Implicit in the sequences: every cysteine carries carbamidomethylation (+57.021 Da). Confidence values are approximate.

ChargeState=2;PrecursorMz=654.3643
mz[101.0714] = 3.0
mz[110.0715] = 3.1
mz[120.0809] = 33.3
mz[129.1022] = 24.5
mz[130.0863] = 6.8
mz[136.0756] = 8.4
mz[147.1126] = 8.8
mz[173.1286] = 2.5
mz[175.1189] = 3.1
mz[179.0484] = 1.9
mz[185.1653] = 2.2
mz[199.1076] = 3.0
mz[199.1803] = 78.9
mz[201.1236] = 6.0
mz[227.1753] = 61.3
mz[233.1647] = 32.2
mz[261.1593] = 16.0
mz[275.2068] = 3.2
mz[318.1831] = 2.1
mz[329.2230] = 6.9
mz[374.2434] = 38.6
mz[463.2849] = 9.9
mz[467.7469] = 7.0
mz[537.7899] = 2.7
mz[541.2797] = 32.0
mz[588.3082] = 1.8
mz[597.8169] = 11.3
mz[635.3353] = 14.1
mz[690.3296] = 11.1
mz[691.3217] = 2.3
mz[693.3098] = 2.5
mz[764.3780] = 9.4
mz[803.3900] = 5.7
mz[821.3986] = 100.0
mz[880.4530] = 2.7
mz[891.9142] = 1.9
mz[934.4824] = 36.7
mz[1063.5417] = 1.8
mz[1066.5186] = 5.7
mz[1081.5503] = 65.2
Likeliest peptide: LIFIGEGDTSKK
Match confidence: 99%
Competing matches: none close
Modified residues: none
Formula: C59H98N14O19
Calculated monoisotopic mass: 1306.7133 Da
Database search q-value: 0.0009
Precursor neutral mass: 1306.714 Da
Matched peaks:
mz[101.0714] = 3.0 (?)
mz[110.0715] = 3.1 (?)
mz[120.0809] = 33.3 (F immonium)
mz[129.1022] = 24.5 (y1-H2O)
mz[130.0863] = 6.8 (y1-NH3)
mz[136.0756] = 8.4 (?)
mz[147.1126] = 8.8 (y1)
mz[173.1286] = 2.5 (?)
mz[175.1189] = 3.1 (?)
mz[179.0484] = 1.9 (?)
mz[185.1653] = 2.2 (?)
mz[199.1076] = 3.0 (?)
mz[199.1803] = 78.9 (a2)
mz[201.1236] = 6.0 (?)
mz[227.1753] = 61.3 (b2)
mz[233.1647] = 32.2 (int. IF-CO)
mz[261.1593] = 16.0 (int. IF)
mz[275.2068] = 3.2 (y2)
mz[318.1831] = 2.1 (int. FIG)
mz[329.2230] = 6.9 (?)
mz[374.2434] = 38.6 (b3)
mz[463.2849] = 9.9 (y4)
mz[467.7469] = 7.0 (y9++)
mz[537.7899] = 2.7 (?)
mz[541.2797] = 32.0 (y10++)
mz[588.3082] = 1.8 (?)
mz[597.8169] = 11.3 (y11++)
mz[635.3353] = 14.1 (y6)
mz[690.3296] = 11.1 (?)
mz[691.3217] = 2.3 (?)
mz[693.3098] = 2.5 (?)
mz[764.3780] = 9.4 (y7)
mz[803.3900] = 5.7 (y8-H2O)
mz[821.3986] = 100.0 (y8)
mz[880.4530] = 2.7 (?)
mz[891.9142] = 1.9 (?)
mz[934.4824] = 36.7 (y9)
mz[1063.5417] = 1.8 (y10-H2O)
mz[1066.5186] = 5.7 (?)
mz[1081.5503] = 65.2 (y10)

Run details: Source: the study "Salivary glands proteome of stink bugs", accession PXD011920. Salivary glands of four mature females per species dissected, sonicated in extraction buffer, centrifuged; reduced, alkylated, 2D Clean-Up Kit, in-solution trypsin digestion; nanoLC-ESI Q Exactive Plus, positive mode. Sample conditions: material: salivary glands (mature females); extract: soluble protein, trypsin digest. Proteins were cut into peptides with trypsin. Measurements were performed with Q Exactive Plus as the instrument.